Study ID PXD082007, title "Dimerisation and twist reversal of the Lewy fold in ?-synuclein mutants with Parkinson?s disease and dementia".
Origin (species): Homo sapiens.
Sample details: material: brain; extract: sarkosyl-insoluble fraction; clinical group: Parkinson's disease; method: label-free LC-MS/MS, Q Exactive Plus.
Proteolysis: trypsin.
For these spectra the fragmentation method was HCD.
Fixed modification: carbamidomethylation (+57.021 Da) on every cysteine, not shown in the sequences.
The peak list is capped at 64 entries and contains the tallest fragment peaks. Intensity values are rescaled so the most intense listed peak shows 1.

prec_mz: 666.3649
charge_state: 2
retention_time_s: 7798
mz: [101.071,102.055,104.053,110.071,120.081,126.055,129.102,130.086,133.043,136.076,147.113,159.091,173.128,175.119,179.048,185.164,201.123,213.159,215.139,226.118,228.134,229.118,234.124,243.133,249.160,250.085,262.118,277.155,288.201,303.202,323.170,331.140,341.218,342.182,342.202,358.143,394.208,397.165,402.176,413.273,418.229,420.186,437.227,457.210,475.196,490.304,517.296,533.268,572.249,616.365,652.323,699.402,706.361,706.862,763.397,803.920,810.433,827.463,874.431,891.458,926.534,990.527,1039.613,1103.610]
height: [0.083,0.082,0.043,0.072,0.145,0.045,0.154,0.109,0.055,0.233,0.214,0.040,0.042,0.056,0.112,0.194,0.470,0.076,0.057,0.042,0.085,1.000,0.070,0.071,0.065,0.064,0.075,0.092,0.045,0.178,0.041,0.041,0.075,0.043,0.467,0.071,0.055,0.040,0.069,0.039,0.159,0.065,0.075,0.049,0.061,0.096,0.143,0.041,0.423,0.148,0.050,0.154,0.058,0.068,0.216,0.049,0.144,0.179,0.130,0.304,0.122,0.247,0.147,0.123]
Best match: VELVQM[Oxidation]VVDGVK
Probability correct: 0.99
Modifications: oxidation on M6; Monoisotopic mass: 1330.7166 Da; Backbone bonds with an ion: 9 of 11
Ions assigned: 147.113 [y1]; 303.202 [y3]; 418.229 [y4]; 517.296 [y5]; 616.365 [y6]; 763.397 [y7]; 891.458 [y8]; 990.527 [y9]; 1103.610 [y10]; 229.118 [b2]; 342.202 [b3]; 129.102 [y1-H2O]; 130.086 [y1-NH3]; 699.402 [y7-CH4SO]; 827.463 [y8-CH4SO]; 874.431 [y8-NH3]; 437.227 [y8-H2O^2+]; 926.534 [y9-CH4SO]; 1039.613 [y10-CH4SO]; 201.123 [a2]; 185.164 [internal LV-CO]; 213.159 [internal LV]; 215.139 [internal EL-CO]; 228.134 [internal VQ]; 243.133 [internal EL]; 341.218 [internal LVQ]; 101.071 [Imm-Q]; 102.055 [Imm-E]; 104.053 [Imm-M]